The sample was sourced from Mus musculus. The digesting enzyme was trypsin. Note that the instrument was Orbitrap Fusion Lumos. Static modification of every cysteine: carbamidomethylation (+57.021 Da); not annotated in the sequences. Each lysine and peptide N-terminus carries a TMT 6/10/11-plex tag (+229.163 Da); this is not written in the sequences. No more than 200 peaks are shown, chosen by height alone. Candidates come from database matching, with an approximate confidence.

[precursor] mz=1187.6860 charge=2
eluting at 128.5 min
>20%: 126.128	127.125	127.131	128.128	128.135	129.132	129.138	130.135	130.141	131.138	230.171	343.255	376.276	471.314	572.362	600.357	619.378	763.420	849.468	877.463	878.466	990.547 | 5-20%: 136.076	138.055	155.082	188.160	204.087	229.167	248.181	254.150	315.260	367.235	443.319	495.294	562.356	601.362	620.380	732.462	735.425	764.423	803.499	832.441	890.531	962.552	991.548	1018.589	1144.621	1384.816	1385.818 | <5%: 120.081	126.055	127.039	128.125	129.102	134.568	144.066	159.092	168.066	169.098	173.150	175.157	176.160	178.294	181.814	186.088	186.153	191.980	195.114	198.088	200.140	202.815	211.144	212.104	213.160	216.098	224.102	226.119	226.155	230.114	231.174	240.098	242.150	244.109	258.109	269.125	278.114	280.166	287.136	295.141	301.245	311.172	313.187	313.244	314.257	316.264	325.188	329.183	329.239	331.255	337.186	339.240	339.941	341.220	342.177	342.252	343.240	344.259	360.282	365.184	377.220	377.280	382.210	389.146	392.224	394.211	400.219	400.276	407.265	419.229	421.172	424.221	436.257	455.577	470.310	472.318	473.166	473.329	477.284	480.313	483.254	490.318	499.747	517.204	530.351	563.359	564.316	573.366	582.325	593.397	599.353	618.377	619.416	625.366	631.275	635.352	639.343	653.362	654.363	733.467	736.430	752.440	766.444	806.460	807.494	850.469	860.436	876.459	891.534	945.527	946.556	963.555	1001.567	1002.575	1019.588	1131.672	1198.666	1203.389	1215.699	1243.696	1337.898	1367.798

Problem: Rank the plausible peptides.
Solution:
1) LQEYNIPGVIQSAIGWK: 99%

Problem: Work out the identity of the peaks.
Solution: 376.276 y1, 562.356 y2, 619.378 y3, 732.462 y4, 803.499 y5, 890.531 y6, 1018.589 y7, 1131.672 y8, 1384.816 y11, 343.255 b1, 471.314 b2, 600.357 b3, 763.420 b4, 877.463 b5, 990.547 b6, 1144.621 b8, 1243.696 b9, 1001.567 y7-NH3, 1367.798 y11-NH3, 860.436 b5-NH3, 315.260 a1, 443.319 a2, 572.362 a3, 735.425 a4, 849.468 a5, 962.552 a6, 1215.699 a9, 155.082 internal PG, 198.088 internal QS-H2O, 211.144 internal IP, 213.160 internal VI, 216.098 internal QS, 230.114 internal QE-CO, 240.098 internal QE-H2O, 242.150 internal IQ, 244.109 internal GW, 254.150 internal PGV, 258.109 internal QE, 269.125 internal QSA-H2O, 278.114 internal YN, 287.136 internal QSA, 311.172 internal IQS-H2O, 325.188 internal NIP, 329.183 internal IQS, 341.220 internal VIQ, 367.235 internal IPGV, 382.210 internal NIPG, 400.219 internal IQSA, 421.172 internal QEY, 495.294 internal PGVIQ, 582.325 internal PGVIQS, 136.076 immonium Y, 159.092 immonium W, 230.171 cleaved tag, 126.128 reporter, 127.125 reporter, 127.131 reporter, 128.125 reporter, 128.128 reporter, 128.135 reporter, 129.132 reporter, 129.138 reporter, 130.135 reporter, 130.141 reporter, 131.138 reporter, 231.174 cleaved tag 13C, 316.264 a1 13C, 344.259 b1 13C, 377.280 y1 13C, 472.318 b2 13C, 563.359 y2 13C, 573.366 a3 13C, 601.362 b3 13C, 620.380 y3 13C, 733.467 y4 13C, 736.430 a4 13C, 764.423 b4 13C, 850.469 a5 13C, 878.466 b5 13C, 891.534 y6 13C, 963.555 a6 13C, 991.548 b6 13C, 1002.575 y7-NH3 13C, 1019.588 y7 13C, 1385.818 y11 13C

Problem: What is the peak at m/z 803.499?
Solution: m/z: 803.499 | Ion: y5 | Description: the last 5 residues (AIGWK), charge 1+

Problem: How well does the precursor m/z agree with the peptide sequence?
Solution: The calculated m/z comes out at 1187.6804, for an error of +4.7 ppm.

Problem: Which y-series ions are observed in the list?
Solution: y1, y2, y3, y4, y5, y6, y7, y8 and y11.

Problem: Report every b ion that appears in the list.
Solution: b1, b2, b3, b4, b5, b6, b8 and b9.